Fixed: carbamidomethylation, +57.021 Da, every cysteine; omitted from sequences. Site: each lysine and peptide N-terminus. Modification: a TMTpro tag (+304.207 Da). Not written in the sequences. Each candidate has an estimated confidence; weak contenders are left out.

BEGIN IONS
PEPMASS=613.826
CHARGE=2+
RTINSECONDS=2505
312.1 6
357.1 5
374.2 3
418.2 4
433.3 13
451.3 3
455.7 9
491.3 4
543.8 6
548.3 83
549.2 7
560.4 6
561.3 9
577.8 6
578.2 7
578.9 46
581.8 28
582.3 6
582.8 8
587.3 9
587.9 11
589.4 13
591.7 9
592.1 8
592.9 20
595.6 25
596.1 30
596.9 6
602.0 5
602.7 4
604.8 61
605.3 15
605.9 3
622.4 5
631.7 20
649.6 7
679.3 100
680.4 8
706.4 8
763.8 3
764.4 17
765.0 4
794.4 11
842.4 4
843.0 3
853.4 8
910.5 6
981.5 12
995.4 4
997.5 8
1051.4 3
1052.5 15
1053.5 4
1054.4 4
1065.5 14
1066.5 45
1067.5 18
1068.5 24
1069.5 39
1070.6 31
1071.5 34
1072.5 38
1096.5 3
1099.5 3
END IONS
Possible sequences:
  QDGTFGAAR: 99%
Mods: only the fixed ones | Formula: C46[13C]7H84N14[15N]2O17 | Calculated monoisotopic mass: 1225.6376 Da | Explained intensity: 38% | Backbone bonds with an ion: 8 of 8 | From protein: Putative acyl-peptide hydrolase (KY5_6825, A0A291QK62) | Position in protein: 224-232 | Organism: Streptomyces formicae | Neutral mass: 1225.637 Da | Residues whose order the peaks leave open: none
Annotation:
679.3: y7
548.3: b2
604.8: precursor-18^2
1052.5: b8
605.3: b3
433.3: b1
981.5: b7
794.4: y8
587.3: b3-18
680.4: y7 M+1
706.4: b4
853.4: b5
549.2: b2 M+1
910.5: b6
622.4: y6
357.1: y4-17
1053.5: b8 M+1
374.2: y4

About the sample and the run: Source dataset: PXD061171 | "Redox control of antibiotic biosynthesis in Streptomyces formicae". This sample is of Streptomyces formicae origin. Experimental condition: material: whole-cell biomass; medium: SFM agar; time: 5 days growth. Enzyme: trypsin. The peptide ions were fragmented by CID; the mass spectrometer was Orbitrap Eclipse. Expect fragment mass errors of up to 0.5 m/z.